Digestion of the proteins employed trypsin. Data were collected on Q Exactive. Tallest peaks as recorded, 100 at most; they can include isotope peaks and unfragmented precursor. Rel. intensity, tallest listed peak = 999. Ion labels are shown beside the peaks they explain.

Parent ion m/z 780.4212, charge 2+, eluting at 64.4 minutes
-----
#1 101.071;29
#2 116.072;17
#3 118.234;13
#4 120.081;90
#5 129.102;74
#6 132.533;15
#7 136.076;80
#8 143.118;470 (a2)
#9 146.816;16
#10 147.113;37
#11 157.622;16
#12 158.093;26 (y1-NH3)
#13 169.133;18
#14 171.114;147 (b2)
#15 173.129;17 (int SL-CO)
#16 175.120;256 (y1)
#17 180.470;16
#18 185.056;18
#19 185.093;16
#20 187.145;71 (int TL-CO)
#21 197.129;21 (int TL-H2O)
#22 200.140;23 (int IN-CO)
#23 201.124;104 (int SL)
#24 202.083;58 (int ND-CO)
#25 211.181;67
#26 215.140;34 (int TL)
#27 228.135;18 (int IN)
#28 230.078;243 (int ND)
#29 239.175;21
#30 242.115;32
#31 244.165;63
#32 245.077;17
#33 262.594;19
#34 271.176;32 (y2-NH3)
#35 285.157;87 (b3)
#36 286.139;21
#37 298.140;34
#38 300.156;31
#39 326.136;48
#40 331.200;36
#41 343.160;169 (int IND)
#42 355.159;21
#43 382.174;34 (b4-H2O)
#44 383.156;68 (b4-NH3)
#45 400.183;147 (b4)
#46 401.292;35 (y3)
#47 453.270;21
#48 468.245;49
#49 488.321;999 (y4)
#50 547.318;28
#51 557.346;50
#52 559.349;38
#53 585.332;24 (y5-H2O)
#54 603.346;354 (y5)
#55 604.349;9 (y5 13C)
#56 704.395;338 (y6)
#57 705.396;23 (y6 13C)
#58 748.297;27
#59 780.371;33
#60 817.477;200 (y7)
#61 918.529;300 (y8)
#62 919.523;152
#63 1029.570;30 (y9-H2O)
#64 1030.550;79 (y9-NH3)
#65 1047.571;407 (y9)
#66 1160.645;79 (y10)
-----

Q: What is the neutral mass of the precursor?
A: 1558.828 Da, calculated as (m/z − 1.00728) × 2.

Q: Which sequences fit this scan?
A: GINDLETLTN[Deamidated]SLLR - 0.99